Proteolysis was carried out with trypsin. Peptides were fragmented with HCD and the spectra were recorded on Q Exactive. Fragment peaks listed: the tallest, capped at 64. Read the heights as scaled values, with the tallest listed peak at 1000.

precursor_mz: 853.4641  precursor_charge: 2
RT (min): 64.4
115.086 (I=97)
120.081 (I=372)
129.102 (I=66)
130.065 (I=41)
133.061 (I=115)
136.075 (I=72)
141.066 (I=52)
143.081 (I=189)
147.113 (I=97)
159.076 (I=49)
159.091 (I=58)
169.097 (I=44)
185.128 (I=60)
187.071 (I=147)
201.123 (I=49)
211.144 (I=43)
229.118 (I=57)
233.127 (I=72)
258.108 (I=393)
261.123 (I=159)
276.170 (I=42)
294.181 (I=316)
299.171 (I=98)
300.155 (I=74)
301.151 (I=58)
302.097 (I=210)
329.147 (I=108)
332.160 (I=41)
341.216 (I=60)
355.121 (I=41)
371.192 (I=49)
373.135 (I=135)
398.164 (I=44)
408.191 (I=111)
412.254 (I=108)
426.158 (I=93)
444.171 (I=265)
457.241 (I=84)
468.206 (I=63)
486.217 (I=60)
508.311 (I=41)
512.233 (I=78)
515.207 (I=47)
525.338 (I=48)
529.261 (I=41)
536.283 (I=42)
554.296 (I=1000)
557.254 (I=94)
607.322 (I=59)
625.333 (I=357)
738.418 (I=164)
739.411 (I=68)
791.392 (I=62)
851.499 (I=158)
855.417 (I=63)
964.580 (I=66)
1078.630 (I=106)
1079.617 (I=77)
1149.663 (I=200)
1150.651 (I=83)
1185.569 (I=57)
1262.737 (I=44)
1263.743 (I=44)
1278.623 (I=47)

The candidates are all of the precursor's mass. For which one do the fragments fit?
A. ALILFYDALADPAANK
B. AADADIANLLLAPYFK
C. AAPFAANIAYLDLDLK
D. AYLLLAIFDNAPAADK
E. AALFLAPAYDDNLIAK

The answer is B.

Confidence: 99%
Ions assigned: 115.086 a2, 120.081 immonium F, 129.102 y1-H2O, 136.075 immonium Y, 143.081 b2, 147.113 y1, 159.076 internal AD-CO, 169.097 internal AP, 185.128 internal IA, 187.071 internal AD, 201.123 internal DI-CO, 229.118 internal DI, 233.127 internal PY-CO, 258.108 b3, 261.123 internal PY, 276.170 y2-H2O, 294.181 y2, 299.171 internal IAN, 300.155 internal ADI, 301.151 a4, 302.097 internal DAD, 329.147 b4, 332.160 internal APY, 341.216 internal NLL, 371.192 internal ADIA, 373.135 internal ADAD, 408.191 internal PYF, 412.254 internal IANL, 426.158 b5-H2O, 444.171 b5, 457.241 y3, 529.261 a6, 536.283 y4-H2O, 554.296 y4, 557.254 b6, 625.333 y5, 738.418 y6, 851.499 y7, 855.417 b9, 964.580 y8, 1078.630 y9, 1149.663 y10, 1262.737 y11, 1263.743 y11 isotope